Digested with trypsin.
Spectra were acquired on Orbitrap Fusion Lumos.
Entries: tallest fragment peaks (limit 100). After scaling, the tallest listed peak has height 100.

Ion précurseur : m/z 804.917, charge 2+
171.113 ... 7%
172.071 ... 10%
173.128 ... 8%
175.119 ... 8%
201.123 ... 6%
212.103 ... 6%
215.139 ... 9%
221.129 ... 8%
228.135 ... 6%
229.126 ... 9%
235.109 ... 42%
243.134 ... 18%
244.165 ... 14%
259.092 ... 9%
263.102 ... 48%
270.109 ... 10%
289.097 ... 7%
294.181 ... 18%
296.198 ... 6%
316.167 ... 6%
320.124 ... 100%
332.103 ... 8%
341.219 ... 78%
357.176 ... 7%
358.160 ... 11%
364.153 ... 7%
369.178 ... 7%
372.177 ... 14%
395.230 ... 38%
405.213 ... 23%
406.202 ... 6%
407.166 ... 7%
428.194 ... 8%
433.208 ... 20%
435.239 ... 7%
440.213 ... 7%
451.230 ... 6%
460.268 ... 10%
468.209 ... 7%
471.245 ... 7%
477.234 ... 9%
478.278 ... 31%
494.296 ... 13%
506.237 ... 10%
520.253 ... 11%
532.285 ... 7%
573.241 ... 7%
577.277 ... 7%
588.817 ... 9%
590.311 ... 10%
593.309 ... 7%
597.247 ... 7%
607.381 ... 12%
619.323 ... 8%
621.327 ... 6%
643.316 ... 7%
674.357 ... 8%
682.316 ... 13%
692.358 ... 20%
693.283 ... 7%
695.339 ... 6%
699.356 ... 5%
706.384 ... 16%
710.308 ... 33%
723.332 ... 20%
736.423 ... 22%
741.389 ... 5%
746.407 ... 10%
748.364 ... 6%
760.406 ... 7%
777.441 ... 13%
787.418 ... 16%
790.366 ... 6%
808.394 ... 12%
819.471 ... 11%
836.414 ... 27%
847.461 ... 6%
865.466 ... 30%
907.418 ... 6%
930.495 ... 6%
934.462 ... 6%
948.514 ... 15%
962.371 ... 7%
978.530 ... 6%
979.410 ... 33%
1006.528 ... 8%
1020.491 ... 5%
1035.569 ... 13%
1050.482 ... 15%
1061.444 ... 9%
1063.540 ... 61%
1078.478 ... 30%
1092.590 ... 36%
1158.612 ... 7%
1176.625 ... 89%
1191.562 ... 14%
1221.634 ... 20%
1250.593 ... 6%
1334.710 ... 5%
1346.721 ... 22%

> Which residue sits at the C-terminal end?
That is lysine (K).

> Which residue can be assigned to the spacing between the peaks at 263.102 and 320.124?
Observed 57.022, residue mass 57.021, matched to glycine (G).

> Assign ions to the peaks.
244.165 is y2+, 341.219 is y3+, 478.278 is y4+, 593.309 is y5+, 706.384 is y6+, 819.471 is y7+, 948.514 is y8+, 1063.540 is y9+, 1176.625 is y10+, 588.817 is y10++, 1346.721 is y12+, 263.102 is b2+, 320.124 is b3+, 433.208 is b4+, 790.366 is b7+, 460.268 is y4-H2O+, 1158.612 is y10-H2O+, 235.109 is a2+, 405.213 is a4+, 358.160 is IDE internal, 471.245 is IIDE internal

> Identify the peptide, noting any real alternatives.
1) DFGIIDEILDHPPK | very strong, 99%
Probable second peptide in the scan: GNC(+57.02)QIHPGDVLEGGLEELVTFK/3 at m/z 804.73, with 172.071 is b2+, 294.181 is y2+, 332.103 is b3+, 395.230 is y3+, 494.296 is y4+, 573.241 is b5+, 607.381 is y5+, 710.308 is b6+, 736.423 is y6+, 865.466 is y7+, 979.410 is b9+, 1035.569 is y9+, 1078.478 is b10+, 1092.590 is y10+, 1191.562 is b11+, 1221.634 is y11+